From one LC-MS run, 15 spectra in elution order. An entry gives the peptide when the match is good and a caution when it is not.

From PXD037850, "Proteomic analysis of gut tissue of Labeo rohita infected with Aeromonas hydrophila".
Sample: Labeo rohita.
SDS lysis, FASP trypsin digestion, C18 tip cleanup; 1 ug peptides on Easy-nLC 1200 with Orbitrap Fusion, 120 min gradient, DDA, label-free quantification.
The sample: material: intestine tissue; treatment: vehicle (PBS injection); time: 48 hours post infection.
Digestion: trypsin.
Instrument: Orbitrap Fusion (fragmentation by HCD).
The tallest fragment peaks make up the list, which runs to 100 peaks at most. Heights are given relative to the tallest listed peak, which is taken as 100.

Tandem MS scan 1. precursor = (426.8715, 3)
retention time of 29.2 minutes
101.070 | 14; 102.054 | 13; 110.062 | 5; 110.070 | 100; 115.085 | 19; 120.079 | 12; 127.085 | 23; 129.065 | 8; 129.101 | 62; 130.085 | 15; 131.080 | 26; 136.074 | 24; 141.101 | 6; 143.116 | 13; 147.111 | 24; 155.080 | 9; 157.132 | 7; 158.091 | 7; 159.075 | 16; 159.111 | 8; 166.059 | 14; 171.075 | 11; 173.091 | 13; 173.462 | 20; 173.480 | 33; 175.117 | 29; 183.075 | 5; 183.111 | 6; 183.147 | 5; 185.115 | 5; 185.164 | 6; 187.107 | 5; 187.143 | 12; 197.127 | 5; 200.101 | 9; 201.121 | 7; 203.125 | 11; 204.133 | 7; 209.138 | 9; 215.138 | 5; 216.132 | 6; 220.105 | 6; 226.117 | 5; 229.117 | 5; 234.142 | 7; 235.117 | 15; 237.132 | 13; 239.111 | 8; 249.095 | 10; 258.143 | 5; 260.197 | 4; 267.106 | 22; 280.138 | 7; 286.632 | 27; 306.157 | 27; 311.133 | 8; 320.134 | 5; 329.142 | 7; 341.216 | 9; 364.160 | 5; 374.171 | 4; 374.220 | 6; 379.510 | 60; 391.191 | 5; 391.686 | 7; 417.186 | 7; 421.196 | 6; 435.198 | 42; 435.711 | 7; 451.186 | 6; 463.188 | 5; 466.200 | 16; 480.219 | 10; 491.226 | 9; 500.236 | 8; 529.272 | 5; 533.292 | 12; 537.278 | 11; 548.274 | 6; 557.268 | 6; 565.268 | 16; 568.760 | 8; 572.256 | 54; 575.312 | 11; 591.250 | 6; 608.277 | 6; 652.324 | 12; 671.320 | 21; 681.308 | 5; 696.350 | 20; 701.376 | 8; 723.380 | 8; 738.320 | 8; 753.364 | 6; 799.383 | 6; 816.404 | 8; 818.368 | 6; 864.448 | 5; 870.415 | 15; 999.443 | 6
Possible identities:
- [Carbamyl]-VHEAQVHEMR - 90%
Modifications: carbamylation on the N-terminus
Matched intensity: 43%
Backbone bonds with an ion: 9 of 9
Protein match: Myosin-11-like isoform X1 (ROHU_015601, A0A498NNZ3)
Location: 1065-1074
Measured neutral mass: 1277.593 Da
What each peak is: 101.070 is immonium Q, 102.054 is immonium E, 110.070 is immonium H, 115.085 is a1, 158.091 is y1-NH3, 175.117 is y1, 280.138 is b2, 286.632 is y4(2+), 306.157 is y2, 311.133 is int. EAQ-H2O, 329.142 is int. EAQ, 379.510 is y9(3+), 391.191 is y6-H2O(2+), 391.686 is y6-NH3(2+), 417.186 is y3-H2O, 421.196 is p-NH3(3+), 435.198 is y3, 435.711 is y7(2+), 466.200 is int. HEAQ, 480.219 is b4, 491.226 is y8-H2O(2+), 500.236 is y8(2+), 568.760 is y9(2+), 572.256 is y4, 591.250 is b5-NH3, 608.277 is b5, 671.320 is y5, 799.383 is y6, 870.415 is y7, 999.443 is y8

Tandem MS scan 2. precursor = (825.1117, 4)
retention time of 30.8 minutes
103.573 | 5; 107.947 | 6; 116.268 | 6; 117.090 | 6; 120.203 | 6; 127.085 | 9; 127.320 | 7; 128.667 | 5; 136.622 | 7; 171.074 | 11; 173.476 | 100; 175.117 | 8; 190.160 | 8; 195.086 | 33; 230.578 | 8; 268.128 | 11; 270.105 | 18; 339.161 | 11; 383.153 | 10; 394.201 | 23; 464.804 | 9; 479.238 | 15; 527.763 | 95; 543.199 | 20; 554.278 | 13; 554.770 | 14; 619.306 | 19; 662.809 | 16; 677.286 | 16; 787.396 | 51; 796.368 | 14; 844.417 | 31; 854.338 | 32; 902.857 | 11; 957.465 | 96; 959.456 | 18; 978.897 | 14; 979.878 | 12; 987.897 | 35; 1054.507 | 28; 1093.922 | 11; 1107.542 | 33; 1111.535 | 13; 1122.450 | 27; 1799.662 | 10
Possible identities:
- GHP[Oxidation]GPAGSP[Oxidation]GDKGDSGEDGPP[Oxidation]GPDGPP[Oxidation]GPAGTTGQR - 35%
Measured neutral mass: 3296.418 Da
What each peak is: 171.074 is int. P[Oxidation]G, 175.117 is y1, 195.086 is b2, 268.128 is int. P[Oxidation]GP, 270.105 is int. DGP, 339.161 is int. P[Oxidation]GPA, 383.153 is int. DGPP[Oxidation], 394.201 is y8(2+), 479.238 is y10(2+), 527.763 is y11(2+), 619.306 is y6, 677.286 is b8, 787.396 is y8, 844.417 is y9, 854.338 is b19(2+), 902.857 is b20(2+), 957.465 is y10, 978.897 is b22-H2O(2+), 987.897 is b22(2+), 1054.507 is y11, 1093.922 is b24(2+), 1111.535 is y12, 1122.450 is b25(2+)

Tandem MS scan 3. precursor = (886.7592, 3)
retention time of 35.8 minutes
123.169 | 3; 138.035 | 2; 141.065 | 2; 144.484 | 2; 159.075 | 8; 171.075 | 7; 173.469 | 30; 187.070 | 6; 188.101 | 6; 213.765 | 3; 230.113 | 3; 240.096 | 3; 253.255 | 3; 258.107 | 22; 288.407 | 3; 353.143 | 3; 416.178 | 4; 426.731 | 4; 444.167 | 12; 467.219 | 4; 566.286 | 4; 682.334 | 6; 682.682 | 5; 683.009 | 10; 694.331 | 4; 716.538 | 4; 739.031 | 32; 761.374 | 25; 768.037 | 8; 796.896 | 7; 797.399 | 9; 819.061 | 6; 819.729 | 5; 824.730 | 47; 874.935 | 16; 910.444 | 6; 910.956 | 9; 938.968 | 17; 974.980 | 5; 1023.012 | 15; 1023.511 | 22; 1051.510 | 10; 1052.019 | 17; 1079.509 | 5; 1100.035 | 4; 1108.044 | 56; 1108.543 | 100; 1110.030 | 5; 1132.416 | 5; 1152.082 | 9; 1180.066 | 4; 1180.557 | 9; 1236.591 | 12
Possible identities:
- GEP[Oxidation]GSP[Oxidation]GPAGAVGAP[Oxidation]GPNGPSGAVGRP[Oxidation]GNR - 30%
Measured neutral mass: 2657.256 Da
What each peak is: 159.075 is a2, 187.070 is b2, 230.113 is y4(2+), 240.096 is int. P[Oxidation]GS-H2O, 258.107 is int. P[Oxidation]GS, 444.167 is b5, 467.219 is int. P[Oxidation]GPAGA, 761.374 is y16(2+), 796.896 is y17(2+), 797.399 is y17(2+) iso1, 824.730 is y28(3+), 874.935 is y19(2+), 910.444 is y20(2+), 938.968 is y21(2+), 1023.012 is y23(2+), 1023.511 is y23(2+) iso1, 1051.510 is y24(2+), 1052.019 is y24(2+) iso1, 1108.044 is y25(2+), 1108.543 is y25(2+) iso1, 1180.066 is y27(2+), 1236.591 is y28(2+)

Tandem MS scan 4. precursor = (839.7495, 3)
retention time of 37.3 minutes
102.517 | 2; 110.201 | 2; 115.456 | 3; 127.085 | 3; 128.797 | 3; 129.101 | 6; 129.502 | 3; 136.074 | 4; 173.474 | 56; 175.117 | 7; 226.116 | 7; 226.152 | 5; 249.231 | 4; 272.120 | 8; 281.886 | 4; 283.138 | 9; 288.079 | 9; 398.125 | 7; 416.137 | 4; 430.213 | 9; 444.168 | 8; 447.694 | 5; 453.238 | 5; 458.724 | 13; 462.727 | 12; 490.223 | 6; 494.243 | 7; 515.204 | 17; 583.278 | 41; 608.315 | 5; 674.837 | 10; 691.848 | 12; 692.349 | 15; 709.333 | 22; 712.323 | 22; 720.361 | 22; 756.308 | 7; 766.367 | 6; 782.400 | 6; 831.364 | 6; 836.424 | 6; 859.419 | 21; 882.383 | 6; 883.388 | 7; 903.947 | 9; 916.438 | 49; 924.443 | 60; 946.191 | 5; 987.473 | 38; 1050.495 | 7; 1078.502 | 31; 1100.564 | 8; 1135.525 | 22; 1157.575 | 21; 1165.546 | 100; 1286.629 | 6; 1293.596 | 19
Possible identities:
- GDAGPKGEP[Oxidation]GPVGPQGLAGPSGEEGKR - 40%
Measured neutral mass: 2516.227 Da
What each peak is: 175.117 is y1, 226.116 is int. PQ, 226.152 is int. PK, 283.138 is b7-H2O(2+), 430.213 is y8(2+), 458.724 is y9(2+), 490.223 is b11(2+), 494.243 is y10(2+), 583.278 is b7, 691.848 is y14(2+), 692.349 is y14(2+) iso1, 709.333 is b16(2+), 712.323 is b8, 720.361 is y15(2+), 859.419 is y8, 882.383 is b10, 916.438 is y9, 987.473 is y10, 1078.502 is b12, 1100.564 is y11, 1135.525 is b13, 1157.575 is y12

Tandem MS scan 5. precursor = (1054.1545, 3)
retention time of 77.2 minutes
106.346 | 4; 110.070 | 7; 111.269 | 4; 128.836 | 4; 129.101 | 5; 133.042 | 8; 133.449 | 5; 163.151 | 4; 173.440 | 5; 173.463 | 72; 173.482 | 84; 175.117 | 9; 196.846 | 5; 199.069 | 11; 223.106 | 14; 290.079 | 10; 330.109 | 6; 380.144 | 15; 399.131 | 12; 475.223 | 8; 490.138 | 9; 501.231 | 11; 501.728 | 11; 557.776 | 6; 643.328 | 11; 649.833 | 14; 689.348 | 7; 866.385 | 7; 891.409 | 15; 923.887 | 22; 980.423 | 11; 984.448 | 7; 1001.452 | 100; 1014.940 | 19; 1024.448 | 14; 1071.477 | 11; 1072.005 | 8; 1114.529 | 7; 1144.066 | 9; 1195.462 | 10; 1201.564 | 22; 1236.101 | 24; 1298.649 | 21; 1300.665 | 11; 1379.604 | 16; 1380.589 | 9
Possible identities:
- C[Pyro-carbamidomethyl]SVC[Carbamidomethyl]EAPSHAIAIHSQDLSIPTC[Carbamidomethyl]PQGWR - 40%
Measured neutral mass: 3159.442 Da
What each peak is: 110.070 is immonium H, 133.042 is immonium C(cam), 175.117 is y1, 290.079 is int. C[Carbamidomethyl]E, 330.109 is b3, 490.138 is b4, 501.231 is y8(2+), 501.728 is y8(2+) iso1, 557.776 is y9(2+), 643.328 is y5, 866.385 is b16(2+), 891.409 is y15(2+), 923.887 is b17(2+), 980.423 is b18(2+), 1001.452 is y8, 1014.940 is b19-H2O(2+), 1071.477 is b20-H2O(2+), 1114.529 is y9, 1144.066 is y20(2+), 1195.462 is b11, 1201.564 is y10, 1236.101 is y22(2+), 1379.604 is b13

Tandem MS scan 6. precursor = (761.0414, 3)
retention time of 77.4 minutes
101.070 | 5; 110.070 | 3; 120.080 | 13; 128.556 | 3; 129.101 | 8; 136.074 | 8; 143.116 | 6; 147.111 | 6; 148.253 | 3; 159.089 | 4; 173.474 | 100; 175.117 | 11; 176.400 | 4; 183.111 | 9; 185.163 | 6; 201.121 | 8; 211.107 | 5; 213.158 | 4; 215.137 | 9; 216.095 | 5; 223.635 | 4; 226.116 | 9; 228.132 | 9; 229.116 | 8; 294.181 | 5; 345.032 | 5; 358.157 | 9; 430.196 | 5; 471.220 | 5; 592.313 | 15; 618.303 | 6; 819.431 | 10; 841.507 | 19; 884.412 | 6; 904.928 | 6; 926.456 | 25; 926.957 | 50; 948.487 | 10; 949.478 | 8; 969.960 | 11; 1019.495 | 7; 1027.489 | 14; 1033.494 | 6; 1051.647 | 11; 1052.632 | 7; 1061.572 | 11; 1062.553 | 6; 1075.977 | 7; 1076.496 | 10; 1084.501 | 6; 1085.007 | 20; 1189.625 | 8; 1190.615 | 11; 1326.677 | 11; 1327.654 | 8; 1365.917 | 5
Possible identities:
- INN[Deamidated]SPQNWHQLENIGNFVR - 90%
Modifications: deamidation on N3
Matched intensity: 39%
Backbone bonds with an ion: 11 of 18
Measured neutral mass: 2280.102 Da
What each peak is: 101.070 is immonium Q, 110.070 is immonium H, 120.080 is immonium F, 159.089 is immonium W, 175.117 is y1, 211.107 is b2-NH3, 228.132 is b2, 430.196 is b4, 592.313 is y5, 819.431 is y7, 926.456 is y15(2+), 926.957 is y15(2+) iso1, 948.487 is y8, 969.960 is y16(2+), 1027.489 is y17(2+), 1061.572 is y9, 1075.977 is y18-NH3(2+), 1084.501 is y18(2+), 1189.625 is y10, 1326.677 is y11

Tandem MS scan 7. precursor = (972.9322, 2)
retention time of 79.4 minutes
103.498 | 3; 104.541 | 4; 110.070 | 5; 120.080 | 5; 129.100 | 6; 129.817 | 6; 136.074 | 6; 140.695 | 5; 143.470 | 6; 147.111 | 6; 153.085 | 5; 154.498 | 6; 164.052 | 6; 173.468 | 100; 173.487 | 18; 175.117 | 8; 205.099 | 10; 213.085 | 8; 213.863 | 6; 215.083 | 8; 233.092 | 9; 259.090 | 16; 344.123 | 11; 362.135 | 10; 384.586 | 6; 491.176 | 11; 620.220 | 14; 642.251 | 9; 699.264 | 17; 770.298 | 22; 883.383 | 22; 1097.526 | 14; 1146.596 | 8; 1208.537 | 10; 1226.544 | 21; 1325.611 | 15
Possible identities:
- MTEEEVETLLAGHEDANG - 99%
Modifications: none
Matched intensity: 51%
Backbone bonds with an ion: 10 of 17
Measured neutral mass: 1943.850 Da
Specificity: one end was not made by the enzyme
What each peak is: 110.070 is immonium H, 205.099 is a2, 215.083 is b2-H2O, 233.092 is b2, 259.090 is int. EE, 344.123 is b3-H2O, 362.135 is b3, 491.176 is b4, 620.220 is b5, 642.251 is y6, 699.264 is y7, 770.298 is y8, 883.383 is y9, 1097.526 is y11, 1208.537 is y12-H2O, 1226.544 is y12, 1325.611 is y13

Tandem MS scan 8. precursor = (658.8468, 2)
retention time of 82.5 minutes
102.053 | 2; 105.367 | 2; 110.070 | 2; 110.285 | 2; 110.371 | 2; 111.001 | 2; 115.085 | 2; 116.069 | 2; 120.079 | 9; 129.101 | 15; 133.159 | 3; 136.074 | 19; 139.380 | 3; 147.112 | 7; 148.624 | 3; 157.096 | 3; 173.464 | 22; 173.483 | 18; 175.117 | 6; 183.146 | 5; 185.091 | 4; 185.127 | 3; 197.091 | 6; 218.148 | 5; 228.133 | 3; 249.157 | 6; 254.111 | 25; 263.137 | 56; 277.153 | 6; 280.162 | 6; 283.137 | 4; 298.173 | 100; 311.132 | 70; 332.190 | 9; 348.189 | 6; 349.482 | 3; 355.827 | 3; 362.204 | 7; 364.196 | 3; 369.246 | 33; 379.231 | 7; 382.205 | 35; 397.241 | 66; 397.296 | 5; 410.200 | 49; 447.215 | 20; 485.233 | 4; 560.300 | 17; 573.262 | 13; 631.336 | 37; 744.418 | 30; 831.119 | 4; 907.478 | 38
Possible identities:
- VN[Ammonia-loss]GGVYLAIDNAK - 70%
Measured neutral mass: 1315.679 Da
What each peak is: 129.101 is y1-H2O, 136.074 is immonium Y, 147.112 is y1, 157.096 is int. GV, 185.127 is int. LA, 197.091 is b2, 218.148 is y2, 249.157 is int. YL-CO, 254.111 is b3, 263.137 is int. VY, 277.153 is int. YL, 283.137 is a4, 311.132 is b4, 332.190 is y3, 348.189 is int. YLA, 364.196 is y7-NH3(2+), 382.205 is a5, 410.200 is b5, 447.215 is y4, 560.300 is y5, 573.262 is b6, 631.336 is y6, 744.418 is y7, 907.478 is y8

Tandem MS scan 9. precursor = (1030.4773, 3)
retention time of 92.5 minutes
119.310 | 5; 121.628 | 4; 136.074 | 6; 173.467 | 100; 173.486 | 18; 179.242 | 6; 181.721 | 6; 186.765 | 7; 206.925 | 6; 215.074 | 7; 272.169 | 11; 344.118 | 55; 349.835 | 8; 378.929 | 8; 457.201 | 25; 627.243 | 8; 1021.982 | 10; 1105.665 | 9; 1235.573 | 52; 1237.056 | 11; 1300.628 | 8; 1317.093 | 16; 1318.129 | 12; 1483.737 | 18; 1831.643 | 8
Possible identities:
- [Carbamyl]-GNELYPDEDAVC[Carbamidomethyl]SLPKDEGDC[Carbamidomethyl]LAIIPR - 35%
Measured neutral mass: 3088.410 Da
What each peak is: 136.074 is immonium Y, 215.074 is b2, 272.169 is y2, 344.118 is b3, 457.201 is b4, 1235.573 is y22(2+), 1317.093 is y23(2+), 1483.737 is y13

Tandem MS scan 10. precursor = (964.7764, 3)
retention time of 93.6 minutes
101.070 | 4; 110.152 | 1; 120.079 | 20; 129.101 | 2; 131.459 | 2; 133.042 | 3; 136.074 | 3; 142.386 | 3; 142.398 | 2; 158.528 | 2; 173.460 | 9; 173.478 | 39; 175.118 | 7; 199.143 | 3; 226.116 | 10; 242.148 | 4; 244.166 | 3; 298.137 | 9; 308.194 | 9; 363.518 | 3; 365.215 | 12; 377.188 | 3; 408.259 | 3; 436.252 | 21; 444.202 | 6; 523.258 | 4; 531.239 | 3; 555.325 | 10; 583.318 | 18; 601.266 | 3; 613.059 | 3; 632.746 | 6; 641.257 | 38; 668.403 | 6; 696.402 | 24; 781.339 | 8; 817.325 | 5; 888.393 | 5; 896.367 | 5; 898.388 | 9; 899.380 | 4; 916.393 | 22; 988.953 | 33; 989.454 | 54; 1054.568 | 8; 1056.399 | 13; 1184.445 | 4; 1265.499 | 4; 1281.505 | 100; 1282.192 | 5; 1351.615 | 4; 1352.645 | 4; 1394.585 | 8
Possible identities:
- DSLQSGN[Deamidated]GGVPPIGAFIPQC[Carbamidomethyl]DEEGQYR - 90%
Modifications: deamidation on N7 and carbamidomethylation on C20
Matched intensity: 75%
Backbone bonds with an ion: 12 of 26
Measured neutral mass: 2891.307 Da
What each peak is: 101.070 is immonium Q, 120.079 is immonium F, 133.042 is immonium C(cam), 136.074 is immonium Y, 175.118 is y1, 226.116 is int. PQ, 242.148 is int. LQ, 298.137 is b3-H2O, 308.194 is int. PPI, 365.215 is int. PPIG, 436.252 is int. PPIGA, 444.202 is b4, 523.258 is y4, 531.239 is b5, 583.318 is int. PPIGAF, 632.746 is y10-NH3(2+), 641.257 is y10(2+), 781.339 is y6, 817.325 is b9, 888.393 is a10, 896.367 is y7, 898.388 is b10-H2O, 916.393 is b10, 988.953 is y17(2+), 989.454 is y17(2+) iso1, 1056.399 is y8, 1184.445 is y9, 1281.505 is y10, 1394.585 is y11

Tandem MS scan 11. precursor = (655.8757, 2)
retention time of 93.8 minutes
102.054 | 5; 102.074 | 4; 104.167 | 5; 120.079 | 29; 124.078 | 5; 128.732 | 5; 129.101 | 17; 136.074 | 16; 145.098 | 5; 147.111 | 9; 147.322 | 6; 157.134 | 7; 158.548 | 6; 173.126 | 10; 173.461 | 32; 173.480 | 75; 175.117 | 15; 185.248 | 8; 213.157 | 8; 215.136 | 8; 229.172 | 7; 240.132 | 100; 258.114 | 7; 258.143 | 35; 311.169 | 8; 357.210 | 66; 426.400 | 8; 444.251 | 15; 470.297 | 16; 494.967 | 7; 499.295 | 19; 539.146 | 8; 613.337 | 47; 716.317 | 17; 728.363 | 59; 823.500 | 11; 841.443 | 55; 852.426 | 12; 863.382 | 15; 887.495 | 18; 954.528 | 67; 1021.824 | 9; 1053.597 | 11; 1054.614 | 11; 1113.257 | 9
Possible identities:
- [Carbamyl]-TLVLLDNPNIR - 90%
Modifications: carbamylation on the N-terminus
Matched intensity: 55%
Backbone bonds with an ion: 7 of 10
Measured neutral mass: 1309.737 Da
What each peak is: 175.117 is y1, 213.157 is int. LV, 240.132 is b2-H2O, 258.143 is b2, 357.210 is b3, 470.297 is b4, 499.295 is y4, 613.337 is y5, 728.363 is y6, 841.443 is y7, 954.528 is y8, 1053.597 is y9

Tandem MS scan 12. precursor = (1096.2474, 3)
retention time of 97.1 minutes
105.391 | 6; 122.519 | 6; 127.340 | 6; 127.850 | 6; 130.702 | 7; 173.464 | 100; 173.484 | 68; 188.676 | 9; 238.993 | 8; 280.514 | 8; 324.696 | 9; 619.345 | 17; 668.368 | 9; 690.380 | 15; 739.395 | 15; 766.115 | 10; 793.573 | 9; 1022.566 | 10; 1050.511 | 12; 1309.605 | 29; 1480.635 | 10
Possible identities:
- AALAAGNVAP[Oxidation]ELVNSVIVGNVMQSSADAPYIAR picked at isotope +2 - 55%
Measured neutral mass: 3285.720 Da (M+2 peak)
What each peak is: 619.345 is y5, 668.368 is b8, 690.380 is y6, 739.395 is b9, 1050.511 is y10, 1309.605 is y12

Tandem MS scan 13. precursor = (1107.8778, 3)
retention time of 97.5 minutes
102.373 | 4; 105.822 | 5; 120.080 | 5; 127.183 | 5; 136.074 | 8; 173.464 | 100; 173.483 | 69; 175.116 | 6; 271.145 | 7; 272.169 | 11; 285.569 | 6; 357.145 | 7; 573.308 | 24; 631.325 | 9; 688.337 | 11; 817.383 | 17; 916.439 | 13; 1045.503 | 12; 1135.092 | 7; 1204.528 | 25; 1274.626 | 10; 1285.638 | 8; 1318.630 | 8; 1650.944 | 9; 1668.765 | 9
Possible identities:
- VLGTQLQILQASADDTGEYIC[Carbamidomethyl]QVEDGPFPR picked at isotope +1 - 60%
Measured neutral mass: 3320.612 Da (M+1 peak)
What each peak is: 120.080 is immonium F, 136.074 is immonium Y, 175.116 is y1, 272.169 is y2, 573.308 is y5, 688.337 is y6, 817.383 is y7, 916.439 is y8, 1204.528 is y10

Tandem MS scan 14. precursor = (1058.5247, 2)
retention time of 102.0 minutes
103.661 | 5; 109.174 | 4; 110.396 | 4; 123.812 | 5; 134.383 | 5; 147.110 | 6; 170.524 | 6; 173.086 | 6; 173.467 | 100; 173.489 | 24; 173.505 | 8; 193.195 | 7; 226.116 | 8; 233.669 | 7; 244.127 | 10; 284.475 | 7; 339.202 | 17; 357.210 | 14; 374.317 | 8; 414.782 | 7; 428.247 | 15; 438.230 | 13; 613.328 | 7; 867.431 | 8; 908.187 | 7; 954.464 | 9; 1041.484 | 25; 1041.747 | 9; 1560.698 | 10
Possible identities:
- [Carbamyl]-VTIAQGYDALSSMANIAGYK - 40%
Measured neutral mass: 2115.035 Da
What each peak is: 147.110 is y1, 226.116 is b2-H2O, 244.127 is b2, 339.202 is b3-H2O, 357.210 is b3, 428.247 is b4, 438.230 is y4, 613.328 is b6, 867.431 is y8, 954.464 is y9

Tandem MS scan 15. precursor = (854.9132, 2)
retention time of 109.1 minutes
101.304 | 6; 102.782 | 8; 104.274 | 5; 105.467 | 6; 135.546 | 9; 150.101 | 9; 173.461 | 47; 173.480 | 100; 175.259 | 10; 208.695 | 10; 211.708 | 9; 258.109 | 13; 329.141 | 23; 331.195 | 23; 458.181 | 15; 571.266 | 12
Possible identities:
- [Carbamyl]-DVAELLAEMTFDPSK - 40%
Measured neutral mass: 1707.812 Da
What each peak is: 258.109 is b2, 329.141 is b3, 331.195 is y3, 458.181 is b4, 571.266 is b5